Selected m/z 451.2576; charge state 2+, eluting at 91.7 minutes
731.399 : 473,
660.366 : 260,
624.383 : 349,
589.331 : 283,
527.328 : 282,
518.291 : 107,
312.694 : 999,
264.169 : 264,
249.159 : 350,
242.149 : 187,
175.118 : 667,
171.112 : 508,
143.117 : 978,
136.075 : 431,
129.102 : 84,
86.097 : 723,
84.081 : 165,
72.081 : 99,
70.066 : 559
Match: GIAAALTER
Match confidence: very high, 99%
Calculated monoisotopic mass: 900.5029 Da
Precursor error: -2.5 ppm
Matched intensity: 54%
Backbone bonds with an ion: 5 of 8
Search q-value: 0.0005
Source protein: N-acetyltransferase domain-containing protein (PP_2323, Q88KG7)
Position in protein: 102-110
Organism: Pseudomonas putida
Neutral mass: 900.501 Da
Ions assigned: 175.12 [y1 +R], 518.29 [y4 +LTE], 589.33 [y5 +A], 660.37 [y6 +A], 731.40 [y7 +A], 171.11 [b2 +GI], 242.15 [b3 +A], 143.12 [a2], 86.10 [imm L/I]

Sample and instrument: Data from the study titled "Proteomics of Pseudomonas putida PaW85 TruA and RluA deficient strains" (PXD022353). Taxonomy: Pseudomonas putida KT2440. Digested with trypsin. What were the spectra measured on? LTQ Orbitrap XL.